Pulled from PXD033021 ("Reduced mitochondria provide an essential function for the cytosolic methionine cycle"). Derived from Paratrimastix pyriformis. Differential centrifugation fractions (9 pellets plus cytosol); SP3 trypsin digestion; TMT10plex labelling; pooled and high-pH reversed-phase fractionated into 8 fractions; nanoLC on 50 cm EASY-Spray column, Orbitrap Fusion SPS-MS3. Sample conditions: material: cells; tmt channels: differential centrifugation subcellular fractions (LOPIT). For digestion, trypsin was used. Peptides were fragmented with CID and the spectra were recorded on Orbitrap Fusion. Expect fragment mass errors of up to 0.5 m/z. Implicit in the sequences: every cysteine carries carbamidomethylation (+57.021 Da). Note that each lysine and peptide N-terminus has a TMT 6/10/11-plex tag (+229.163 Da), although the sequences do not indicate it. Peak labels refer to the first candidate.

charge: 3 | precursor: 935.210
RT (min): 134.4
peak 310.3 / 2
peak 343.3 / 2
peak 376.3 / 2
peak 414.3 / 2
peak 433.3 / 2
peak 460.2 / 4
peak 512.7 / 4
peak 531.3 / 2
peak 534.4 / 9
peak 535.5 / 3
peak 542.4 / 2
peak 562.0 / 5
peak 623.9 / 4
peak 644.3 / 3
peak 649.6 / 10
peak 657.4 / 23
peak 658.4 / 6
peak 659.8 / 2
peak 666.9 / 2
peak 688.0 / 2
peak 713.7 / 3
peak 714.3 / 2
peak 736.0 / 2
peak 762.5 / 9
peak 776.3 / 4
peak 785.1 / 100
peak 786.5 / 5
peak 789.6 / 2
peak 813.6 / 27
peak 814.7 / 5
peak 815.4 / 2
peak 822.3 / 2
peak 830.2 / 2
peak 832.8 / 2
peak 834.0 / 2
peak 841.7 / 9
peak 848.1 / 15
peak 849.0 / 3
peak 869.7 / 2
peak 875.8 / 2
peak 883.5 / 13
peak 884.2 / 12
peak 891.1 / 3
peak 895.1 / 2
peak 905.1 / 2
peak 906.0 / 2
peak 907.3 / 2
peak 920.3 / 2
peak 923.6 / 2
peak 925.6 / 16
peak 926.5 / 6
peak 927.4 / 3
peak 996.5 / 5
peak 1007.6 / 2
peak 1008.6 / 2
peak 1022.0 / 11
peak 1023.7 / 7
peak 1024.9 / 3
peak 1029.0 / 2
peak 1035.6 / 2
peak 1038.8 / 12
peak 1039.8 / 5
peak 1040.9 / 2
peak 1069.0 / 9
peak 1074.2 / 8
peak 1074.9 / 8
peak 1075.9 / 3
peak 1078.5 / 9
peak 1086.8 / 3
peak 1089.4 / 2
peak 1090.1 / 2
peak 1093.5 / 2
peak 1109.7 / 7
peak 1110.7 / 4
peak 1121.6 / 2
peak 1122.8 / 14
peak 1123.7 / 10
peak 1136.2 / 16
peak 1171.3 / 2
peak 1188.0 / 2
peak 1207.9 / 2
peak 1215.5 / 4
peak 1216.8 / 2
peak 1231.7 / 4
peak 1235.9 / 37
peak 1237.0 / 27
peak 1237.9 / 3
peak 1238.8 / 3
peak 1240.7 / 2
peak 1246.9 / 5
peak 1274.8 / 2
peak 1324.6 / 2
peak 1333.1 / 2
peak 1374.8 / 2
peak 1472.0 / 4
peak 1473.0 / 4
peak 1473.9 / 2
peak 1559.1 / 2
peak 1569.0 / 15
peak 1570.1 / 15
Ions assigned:
| m/z | ion |
|---|---|
| 376.3 | y1 |
| 433.3 | y2 |
| 534.4 | y3 |
| 649.6 | y4 |
| 762.5 | y5 |
| 925.6 | y6 |
| 1038.8 | y7 |
| 1109.7 | y8 |
| 1246.9 | y9 |
| 1374.8 | y11 |
| 1472.0 | y12 |
| 1569.0 | y13 |
| 785.1 | y13(2+) |
| 841.7 | y14(2+) |
| 891.1 | y15(2+) |
| 996.5 | y17(2+) |
| 1074.2 | y19(2+) |
| 343.3 | b1 |
| 657.4 | b4 |
| 813.6 | b6 |
| 1023.7 | b8 |
| 1122.8 | b9 |
| 1235.9 | b10 |
| 848.1 | b15(2+) |
| 883.5 | b16(2+) |
| 1022.0 | b18(2+) |
| 1078.5 | b19(2+) |
| 535.5 | y3 13C |
| 658.4 | b4 13C |
| 814.7 | b6 13C |
| 926.5 | y6 13C |
| 1024.9 | b8 13C |
| 1039.8 | y7 13C |
| 1110.7 | y8 13C |
| 1123.7 | b9 13C |
| 1237.0 | b10 13C |
| 1473.0 | y12 13C |
| 1570.1 | y13 13C |
Best candidate: LAQN(+0.98)GVPIVLPPGAHAIYIDTGK, 98%
Mods: deamidation on N4
Calculated monoisotopic mass: 2802.6049 Da
Share of listed intensity explained: 72%
Backbone bonds with an ion: 17 of 22
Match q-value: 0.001
Protein match: Tryptophanase (PAPYR_1484, A0ABQ8UYJ3)
Protein positions: 410-432
Order taken from the database: A2-N4, G5-V6, P7-I8, G13-A14